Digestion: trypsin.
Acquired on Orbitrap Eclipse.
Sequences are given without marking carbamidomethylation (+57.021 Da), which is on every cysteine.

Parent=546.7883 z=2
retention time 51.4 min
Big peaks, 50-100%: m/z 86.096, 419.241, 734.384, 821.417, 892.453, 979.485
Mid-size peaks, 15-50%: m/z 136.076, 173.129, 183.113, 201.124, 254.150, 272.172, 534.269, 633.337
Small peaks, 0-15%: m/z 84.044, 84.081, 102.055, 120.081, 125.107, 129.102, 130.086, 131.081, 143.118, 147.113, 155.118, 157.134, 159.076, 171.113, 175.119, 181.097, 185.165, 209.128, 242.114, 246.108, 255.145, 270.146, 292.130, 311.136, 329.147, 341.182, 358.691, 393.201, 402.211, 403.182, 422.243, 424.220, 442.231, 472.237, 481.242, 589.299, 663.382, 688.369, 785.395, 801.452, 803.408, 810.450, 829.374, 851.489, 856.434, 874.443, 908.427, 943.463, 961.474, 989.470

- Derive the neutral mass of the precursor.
  Take the m/z, subtract 1.00728, multiply what remains by 2, and you get 1091.562 Da.

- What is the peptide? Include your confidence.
  LSASTVDFPR
Certainty: 99%

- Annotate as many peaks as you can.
  892.45 -> y8; 979.49 -> y9; 86.10 -> imm(L/I); 419.24 -> y3; 734.38 -> y6; 534.27 -> y4; 633.34 -> y5; 173.13 -> a2; 183.11 -> b2-H2O; 201.12 -> b2; 254.15 -> b3-H2O; 272.17 -> y2; 255.15 -> y2-NH3; 175.12 -> y1; 120.08 -> imm(F); 131.08 -> SA-CO internal; 961.47 -> y9-H2O; 159.08 -> SA internal; 402.21 -> y3-NH3; 874.44 -> y8-H2O; 358.69 -> y6-H2O++; 341.18 -> b4-H2O; 246.11 -> SAS internal; 403.18 -> STVD internal; 481.24 -> y9-H2O++; 442.23 -> b5-H2O